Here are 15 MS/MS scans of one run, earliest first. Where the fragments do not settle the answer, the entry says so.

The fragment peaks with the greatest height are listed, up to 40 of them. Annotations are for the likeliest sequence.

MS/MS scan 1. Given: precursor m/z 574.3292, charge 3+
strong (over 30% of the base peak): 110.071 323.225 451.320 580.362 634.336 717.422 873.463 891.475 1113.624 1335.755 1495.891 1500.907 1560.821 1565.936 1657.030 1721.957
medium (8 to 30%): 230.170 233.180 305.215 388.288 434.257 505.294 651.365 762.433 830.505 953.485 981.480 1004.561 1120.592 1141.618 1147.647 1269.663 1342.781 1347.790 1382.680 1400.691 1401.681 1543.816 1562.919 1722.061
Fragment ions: y1 = 451.320, y2 = 580.362, y3 = 717.422, y4 = 830.505, b4 = 762.433, b5 = 891.475, b6 = 1004.561, b7 = 1141.618, b5-18 = 873.463, a7 = 1113.624, Imm-H = 110.071, intact tag = 305.215
Suggested sequence: EAEK[TMTpro]ELHEK[TMTpro]
Confidence: confident
Modifications: a TMTpro tag on K4 and a TMTpro tag on K9; Monoisotopic mass: 1719.9652 Da; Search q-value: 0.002

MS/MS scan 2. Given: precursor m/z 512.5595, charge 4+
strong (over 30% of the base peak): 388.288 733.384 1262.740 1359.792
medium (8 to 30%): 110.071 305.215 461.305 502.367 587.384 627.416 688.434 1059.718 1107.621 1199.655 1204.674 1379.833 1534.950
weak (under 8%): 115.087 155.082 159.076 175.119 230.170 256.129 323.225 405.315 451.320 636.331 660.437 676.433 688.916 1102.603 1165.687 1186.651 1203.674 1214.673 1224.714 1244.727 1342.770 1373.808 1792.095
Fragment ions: y1 = 175.119, y6 = 636.331, y7 = 733.384, y8 = 1165.687, y9 = 1262.740, y10 = 1359.792, y11 = 1792.095, b2 = 159.076, b3 = 256.129, b4 = 688.434, y9-18 = 1244.727, y10-17 = 1342.770, a4 = 660.437, internal-GP = 155.082, internal-GPK[TMTpro] = 587.384, internal-PK[TMTpro]P = 627.416, internal-K[TMTpro]PPK[TMTpro] = 1059.718, intact tag = 305.215
Suggested sequence: TGPK[TMTpro]PPK[TMTpro]PSLSSSR
Confidence: confident
Modifications: a TMTpro tag on K4 and a TMTpro tag on K7; Monoisotopic mass: 2046.2083 Da; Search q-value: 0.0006

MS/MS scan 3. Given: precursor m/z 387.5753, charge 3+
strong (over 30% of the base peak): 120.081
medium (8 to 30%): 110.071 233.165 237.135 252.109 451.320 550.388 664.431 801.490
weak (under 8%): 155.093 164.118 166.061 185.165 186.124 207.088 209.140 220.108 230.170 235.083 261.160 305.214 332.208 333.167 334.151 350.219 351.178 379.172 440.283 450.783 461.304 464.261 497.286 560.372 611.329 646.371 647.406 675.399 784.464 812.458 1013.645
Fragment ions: y1 = 451.320, y2 = 550.388, y3 = 664.431, y4 = 801.490, y5^2+ = 450.783, y6 = 1013.645, b2 = 261.160, b4 = 497.286, b5 = 611.329, y3-17 = 647.406, y4-17 = 784.464, a2 = 233.165, internal-VH-28 = 209.140, internal-VH = 237.135, internal-HN = 252.109, internal-LVH = 350.219, internal-VHN = 351.178, internal-LVHN = 464.261, Imm-H = 110.071, Imm-F = 120.081, intact tag = 305.214
Suggested sequence: FLVHNVK[TMTpro]
Confidence: confident
Modifications: a TMTpro tag on K7; Monoisotopic mass: 1159.7038 Da; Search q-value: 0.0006

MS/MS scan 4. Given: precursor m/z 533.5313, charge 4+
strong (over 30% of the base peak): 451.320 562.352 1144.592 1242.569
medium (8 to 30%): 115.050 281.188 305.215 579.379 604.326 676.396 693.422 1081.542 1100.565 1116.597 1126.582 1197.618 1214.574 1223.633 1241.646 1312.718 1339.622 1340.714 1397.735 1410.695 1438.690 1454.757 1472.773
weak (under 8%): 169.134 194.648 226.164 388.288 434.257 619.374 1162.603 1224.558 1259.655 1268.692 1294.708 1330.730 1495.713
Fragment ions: y1 = 451.320, y1^2+ = 226.164, y2 = 579.379, y4 = 693.422, b1 = 434.257, b8 = 1242.569, b9 = 1339.622, b10 = 1438.690, b11 = 1495.713, y2-17 = 562.352, y3-17 = 619.374, y4-17 = 676.396, b3-98 = 604.326, b8-98 = 1144.592, b8-18 = 1224.558, b9-98 = 1241.646, b10-98 = 1340.714, b11-98 = 1397.735, b12-98 = 1454.757, a8 = 1214.574, a10 = 1410.695, internal-GG = 115.050, intact tag = 305.215
Suggested sequence: [TMTpro]-ETS[Phospho]PTRGEPVGGQK[TMTpro]
Confidence: likely
Other possibilities: [TMTpro]-ET[Phospho]SPTRGEPVGGQK[TMTpro] [unlikely]

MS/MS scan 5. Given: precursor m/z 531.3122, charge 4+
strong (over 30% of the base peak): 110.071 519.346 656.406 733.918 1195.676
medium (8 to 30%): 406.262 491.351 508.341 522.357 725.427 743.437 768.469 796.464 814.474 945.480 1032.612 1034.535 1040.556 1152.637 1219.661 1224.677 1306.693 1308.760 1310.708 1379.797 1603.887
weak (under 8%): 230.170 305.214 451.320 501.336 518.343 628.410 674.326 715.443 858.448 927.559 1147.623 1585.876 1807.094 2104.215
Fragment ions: y1 = 451.320, y2 = 522.357, y7 = 1032.612, y8 = 1195.676, y9 = 1308.760, y10 = 1379.797, y11^2+ = 733.918, y12 = 1603.887, b1 = 406.262, b2 = 519.346, b3 = 656.406, b4 = 743.437, b5 = 814.474, b6 = 927.559, y12-18 = 1585.876, b2-18 = 501.336, b4-18 = 725.427, b5-18 = 796.464, a2 = 491.351, a3 = 628.410, a4 = 715.443, Imm-H = 110.071, intact tag = 305.214
Suggested sequence: [TMTpro]-TLHSAIYAARPDAK[TMTpro]
Confidence: confident
Modifications: a TMTpro tag on the N-terminus and a TMTpro tag on K14; Monoisotopic mass: 2121.2192 Da; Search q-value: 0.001; Peptide ends: one end was not made by the enzyme

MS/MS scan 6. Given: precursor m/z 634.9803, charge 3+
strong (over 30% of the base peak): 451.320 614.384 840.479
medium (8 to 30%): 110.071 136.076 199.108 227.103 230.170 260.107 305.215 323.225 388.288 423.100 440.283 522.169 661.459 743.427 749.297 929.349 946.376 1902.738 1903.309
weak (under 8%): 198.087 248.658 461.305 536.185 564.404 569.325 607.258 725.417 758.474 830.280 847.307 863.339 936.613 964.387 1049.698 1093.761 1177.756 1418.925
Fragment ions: y1 = 451.320, y2 = 614.384, y3 = 743.427, y4 = 840.479, b2 = 260.107, b4 = 522.169, b6 = 749.297, b7 = 863.339, b8 = 964.387, y3-18 = 725.417, b8-18 = 946.376, internal-PE-28 = 199.108, internal-PE = 227.103, internal-C[Carbamidomethyl]M[Oxidation]D = 423.100, internal-C[Carbamidomethyl]M[Oxidation]DL = 536.185, Imm-Y = 136.076, intact tag = 305.215
Suggested sequence: VC[Carbamidomethyl]M[Oxidation]DLNNTVPEYK[TMTpro]
Confidence: confident
Modifications: carbamidomethylation on C2, oxidation on M3 and a TMTpro tag on K13; Monoisotopic mass: 1901.9188 Da; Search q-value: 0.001

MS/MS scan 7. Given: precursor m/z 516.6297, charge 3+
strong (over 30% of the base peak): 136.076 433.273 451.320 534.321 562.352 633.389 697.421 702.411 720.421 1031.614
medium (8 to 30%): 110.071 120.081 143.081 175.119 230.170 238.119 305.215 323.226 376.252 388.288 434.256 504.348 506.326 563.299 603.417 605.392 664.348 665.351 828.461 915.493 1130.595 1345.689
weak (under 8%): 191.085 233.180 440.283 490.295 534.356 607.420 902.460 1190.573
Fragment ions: y1 = 451.320, y2 = 534.356, y3 = 697.421, y4 = 828.461, y5 = 915.493, b1 = 376.252, b2 = 433.273, b3 = 534.321, b4 = 633.389, b5 = 720.421, b5-18 = 702.411, a3 = 506.326, a4 = 605.392, Imm-Y = 136.076, intact tag = 305.215
Suggested sequence: [TMTpro]-AGTVSMYT[Dehydrated]K[TMTpro]
Confidence: probable
Modifications: a TMTpro tag on the N-terminus, dehydration on T8 and a TMTpro tag on K9; Monoisotopic mass: 1546.8674 Da; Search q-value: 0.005

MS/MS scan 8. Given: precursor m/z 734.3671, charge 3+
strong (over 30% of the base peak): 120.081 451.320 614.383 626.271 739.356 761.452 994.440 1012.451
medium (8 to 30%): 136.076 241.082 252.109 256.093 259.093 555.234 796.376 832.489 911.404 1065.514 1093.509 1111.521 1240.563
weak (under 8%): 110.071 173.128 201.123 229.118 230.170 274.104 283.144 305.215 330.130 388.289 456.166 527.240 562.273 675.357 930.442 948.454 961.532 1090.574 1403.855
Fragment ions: y1 = 451.320, y2 = 614.383, y3 = 761.452, y4 = 832.489, y5 = 961.532, y6 = 1090.574, b2 = 252.109, b4 = 456.166, b5 = 555.234, b6 = 626.271, b7 = 739.356, b8 = 796.376, b9 = 911.404, b10 = 1012.451, b11 = 1111.521, b12 = 1240.563, b6-64 = 562.273, b7-64 = 675.357, b10-64 = 948.454, b10-18 = 994.440, b11-18 = 1093.509, a5 = 527.240, internal-TV-28 = 173.128, internal-TV = 201.123, internal-VE = 229.118, internal-EE-18 = 241.082, internal-GDT-18 = 256.093, internal-EE = 259.093, internal-GDT = 274.104, internal-EEA = 330.130, Imm-H = 110.071, Imm-F = 120.081, Imm-Y = 136.076, intact tag = 305.215
Suggested sequence: NHGM[Oxidation]VALGDTVEEAFYK[TMTpro]
Confidence: confident
Modifications: oxidation on M4 and a TMTpro tag on K17; Monoisotopic mass: 2200.0795 Da; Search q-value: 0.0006

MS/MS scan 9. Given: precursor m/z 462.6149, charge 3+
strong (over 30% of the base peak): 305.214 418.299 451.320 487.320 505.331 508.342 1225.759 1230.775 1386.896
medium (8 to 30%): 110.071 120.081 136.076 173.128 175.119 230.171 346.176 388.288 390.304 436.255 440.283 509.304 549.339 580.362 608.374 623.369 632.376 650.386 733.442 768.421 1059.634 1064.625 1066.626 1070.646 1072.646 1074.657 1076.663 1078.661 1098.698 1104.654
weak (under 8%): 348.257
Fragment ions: y1 = 451.320, y2 = 508.342, y4 = 768.421, b1 = 418.299, b2 = 505.331, b2-18 = 487.320, a1 = 390.304, Imm-Y = 136.076, intact tag = 305.214
Suggested sequence: [TMTpro]-LSLD[Dehydrated]YGK[TMTpro]
Confidence: possible
Other possibilities: [TMTpro]-MITIDGK[TMTpro] [possible]

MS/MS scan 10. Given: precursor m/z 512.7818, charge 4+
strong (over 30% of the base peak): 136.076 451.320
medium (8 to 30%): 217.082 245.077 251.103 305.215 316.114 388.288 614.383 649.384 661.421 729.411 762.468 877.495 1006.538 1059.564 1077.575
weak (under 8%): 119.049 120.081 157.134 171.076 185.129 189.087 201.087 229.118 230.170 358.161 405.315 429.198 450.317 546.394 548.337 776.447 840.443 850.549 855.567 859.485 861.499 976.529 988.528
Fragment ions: y1 = 451.320, y2 = 614.383, y3 = 729.411, b2 = 217.082, b3 = 649.384, b4 = 762.468, b5 = 877.495, b6 = 1006.538, b7 = 1077.575, y4-18 = 840.443, b5-18 = 859.485, b6-18 = 988.528, b7-18 = 1059.564, a2 = 189.087, internal-AL-28 = 157.134, internal-AL = 185.129, internal-EA = 201.087, internal-LD = 229.118, internal-DE = 245.077, internal-DEA = 316.114, internal-LDE = 358.161, internal-LDEA = 429.198, internal-K[TMTpro]L = 546.394, internal-DK[TMTpro] = 548.337, internal-DK[TMTpro]L = 661.421, internal-DK[TMTpro]LD = 776.447, Imm-Y = 136.076, intact tag = 305.215
Suggested sequence: TDK[TMTpro]LDEALEDYK[TMTpro]
Confidence: confident
Modifications: a TMTpro tag on K3 and a TMTpro tag on K12; Monoisotopic mass: 2047.0970 Da; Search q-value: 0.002

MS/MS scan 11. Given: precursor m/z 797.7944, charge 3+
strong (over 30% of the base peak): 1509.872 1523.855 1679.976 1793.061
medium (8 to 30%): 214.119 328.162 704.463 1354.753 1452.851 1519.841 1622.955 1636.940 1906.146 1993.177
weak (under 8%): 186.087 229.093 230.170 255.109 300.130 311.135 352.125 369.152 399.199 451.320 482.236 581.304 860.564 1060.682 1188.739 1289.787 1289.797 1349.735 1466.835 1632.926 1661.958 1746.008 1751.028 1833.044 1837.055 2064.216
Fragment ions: y1 = 451.320, y4 = 704.463, y5 = 860.564, y7 = 1060.682, y8 = 1188.739, y9 = 1289.787, y10 = 1452.851, y11 = 1509.872, y12 = 1622.955, y13 = 1679.976, y14 = 1793.061, y15 = 1906.146, y16 = 1993.177, y17 = 2064.216, b2 = 214.119, b3 = 328.162, b4 = 399.199, y13-18 = 1661.958, b3-17 = 311.135, b6-18 = 581.304, internal-NA = 186.087, internal-NN = 229.093, internal-NNA = 300.130
Suggested sequence: VNNASLIGLGYTQSLRPGVK[TMTpro]
Confidence: confident
Modifications: a TMTpro tag on K20; Monoisotopic mass: 2390.3606 Da; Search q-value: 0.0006

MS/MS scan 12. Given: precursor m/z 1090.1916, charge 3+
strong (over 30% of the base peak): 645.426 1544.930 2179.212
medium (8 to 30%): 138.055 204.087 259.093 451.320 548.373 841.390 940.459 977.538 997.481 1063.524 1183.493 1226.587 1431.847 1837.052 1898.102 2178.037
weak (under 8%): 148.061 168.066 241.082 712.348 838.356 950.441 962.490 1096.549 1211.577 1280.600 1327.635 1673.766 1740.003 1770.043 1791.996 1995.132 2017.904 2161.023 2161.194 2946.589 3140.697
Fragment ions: y1 = 451.320, y2 = 548.373, y3 = 645.426, b6 = 950.441, b7 = 1063.524, b8 = 1226.587, b9 = 1327.635, b12 = 1673.766
Suggested sequence: [TMTpro]-EEN[Deamidated]GSQLYTTNMC[Carbamidomethyl]AGQYEELPPK[TMTpro]
Confidence: likely

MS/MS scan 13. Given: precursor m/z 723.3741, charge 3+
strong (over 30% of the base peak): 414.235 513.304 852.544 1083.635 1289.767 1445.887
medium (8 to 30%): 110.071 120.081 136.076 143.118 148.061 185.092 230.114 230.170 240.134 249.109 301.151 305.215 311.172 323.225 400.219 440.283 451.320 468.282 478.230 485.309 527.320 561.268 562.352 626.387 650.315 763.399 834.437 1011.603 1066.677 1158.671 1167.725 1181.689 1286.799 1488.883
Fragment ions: y1 = 148.061, y2 = 249.109, b5 = 400.219, b6 = 513.304, b7 = 626.387, b3-18 = 240.134, b4-18 = 311.172, a6 = 485.309
Suggested sequence: VTGAALIPPPGETALASSGQTTE
Confidence: possible

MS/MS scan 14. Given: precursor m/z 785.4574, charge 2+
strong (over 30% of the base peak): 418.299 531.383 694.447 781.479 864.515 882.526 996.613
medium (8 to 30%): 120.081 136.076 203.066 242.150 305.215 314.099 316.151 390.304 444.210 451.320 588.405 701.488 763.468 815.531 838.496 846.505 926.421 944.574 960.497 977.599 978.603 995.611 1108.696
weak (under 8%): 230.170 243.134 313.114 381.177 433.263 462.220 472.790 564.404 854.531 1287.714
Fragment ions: y4 = 462.220, b1 = 418.299, b2 = 531.383, b3 = 694.447, b4 = 781.479, b5 = 882.526, b6 = 995.611, b7 = 1108.696, y3-18 = 316.151, y4-18 = 444.210, b4-18 = 763.468, b5-18 = 864.515, b6-18 = 977.599, a1 = 390.304, a5 = 854.531, internal-N[Deamidated]S = 203.066, internal-LQ = 242.150, Imm-Y = 136.076, intact tag = 305.215
Suggested sequence: [TMTpro]-IIYSTLLQN[Deamidated]SI
Confidence: probable
Other possibilities: [TMTpro]-IIYSTLLQ[Deamidated]NSI [unlikely]
Modifications: a TMTpro tag on the N-terminus and deamidation on N9; Monoisotopic mass: 1568.8986 Da; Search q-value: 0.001

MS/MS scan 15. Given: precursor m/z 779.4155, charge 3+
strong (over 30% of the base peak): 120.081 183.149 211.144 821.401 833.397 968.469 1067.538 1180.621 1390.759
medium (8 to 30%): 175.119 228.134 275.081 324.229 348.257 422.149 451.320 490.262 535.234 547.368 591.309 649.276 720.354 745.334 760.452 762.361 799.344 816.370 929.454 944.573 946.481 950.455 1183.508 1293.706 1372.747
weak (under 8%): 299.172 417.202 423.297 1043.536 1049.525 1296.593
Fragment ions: y1 = 175.119, y4 = 490.262, y5 = 591.309, y6 = 720.354, y7 = 821.401, y8 = 968.469, y9 = 1067.538, y10 = 1180.621, y11 = 1293.706, y12 = 1390.759, b2 = 275.081, b3 = 422.149, b4 = 535.234, b5 = 649.276, b6 = 762.361, b7 = 833.397, b8 = 946.481, b9 = 1043.536, y8-18 = 950.455, y9-18 = 1049.525, y12-18 = 1372.747, b6-17 = 745.334, b7-17 = 816.370, b8-17 = 929.454, internal-IP-28 = 183.149, internal-IP = 211.144, internal-LN = 228.134, internal-NLA = 299.172, internal-IPI = 324.229, internal-PIIV = 423.297, Imm-F = 120.081
Suggested sequence: NC[Carbamidomethyl]FLNLAIPIIVFTETSEVR
Confidence: confident
Modifications: carbamidomethylation on C2; Monoisotopic mass: 2335.2246 Da; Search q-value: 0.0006

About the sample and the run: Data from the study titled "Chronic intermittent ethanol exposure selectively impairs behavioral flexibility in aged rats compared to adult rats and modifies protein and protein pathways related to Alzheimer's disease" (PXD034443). The sample was sourced from Rattus norvegicus. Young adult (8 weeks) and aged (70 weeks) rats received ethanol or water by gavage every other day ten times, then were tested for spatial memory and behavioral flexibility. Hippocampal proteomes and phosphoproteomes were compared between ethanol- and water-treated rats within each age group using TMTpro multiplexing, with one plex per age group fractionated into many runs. Recorded for this sample: material: hippocampus; time: young adult (8 weeks old at start); tmt mix: ethanol gavage and water gavage rats; fraction: 12. Peptides were generated by digestion with trypsin. MS instrument: Q Exactive HF.